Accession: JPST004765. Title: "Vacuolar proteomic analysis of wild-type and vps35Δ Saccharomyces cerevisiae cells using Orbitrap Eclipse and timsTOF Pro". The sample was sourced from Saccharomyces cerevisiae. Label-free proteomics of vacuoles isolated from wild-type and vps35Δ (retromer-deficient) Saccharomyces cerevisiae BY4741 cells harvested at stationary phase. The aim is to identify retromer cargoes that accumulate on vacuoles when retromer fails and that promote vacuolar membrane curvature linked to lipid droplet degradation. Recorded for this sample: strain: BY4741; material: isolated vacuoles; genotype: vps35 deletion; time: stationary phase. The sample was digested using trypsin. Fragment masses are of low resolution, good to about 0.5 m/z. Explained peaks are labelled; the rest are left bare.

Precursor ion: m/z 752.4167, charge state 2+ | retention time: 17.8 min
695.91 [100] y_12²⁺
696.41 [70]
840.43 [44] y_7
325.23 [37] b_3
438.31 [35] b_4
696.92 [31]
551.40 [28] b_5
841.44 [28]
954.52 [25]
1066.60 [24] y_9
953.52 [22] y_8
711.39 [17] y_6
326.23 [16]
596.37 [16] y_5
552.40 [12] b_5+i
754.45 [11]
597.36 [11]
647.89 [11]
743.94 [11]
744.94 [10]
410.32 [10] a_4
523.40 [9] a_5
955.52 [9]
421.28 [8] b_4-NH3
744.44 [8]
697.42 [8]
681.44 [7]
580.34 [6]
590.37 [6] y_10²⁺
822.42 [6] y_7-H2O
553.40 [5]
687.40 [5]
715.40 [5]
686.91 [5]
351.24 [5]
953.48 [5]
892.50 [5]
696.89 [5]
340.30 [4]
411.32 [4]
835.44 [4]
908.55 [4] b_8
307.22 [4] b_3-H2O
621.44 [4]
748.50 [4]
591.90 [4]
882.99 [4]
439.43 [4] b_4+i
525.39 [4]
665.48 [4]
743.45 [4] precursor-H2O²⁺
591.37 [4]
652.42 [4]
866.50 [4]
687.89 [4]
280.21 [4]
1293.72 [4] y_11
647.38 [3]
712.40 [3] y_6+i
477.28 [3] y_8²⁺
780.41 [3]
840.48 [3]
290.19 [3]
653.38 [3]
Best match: IPNLLLEDGHLNR
Estimated confidence: 0.99
PTMs: none
Elemental formula: C66H110N20O20
Theoretical neutral mass: 1502.8205 Da
Share of listed intensity explained: 52%
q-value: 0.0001
Protein match: Dephospho-CoA kinase CAB5 (CAB5, Q03941)
Location: 58-70
Species: Saccharomyces cerevisiae
Neutral mass: 1502.819 Da
Order not fixed by the main ion series: G9-R13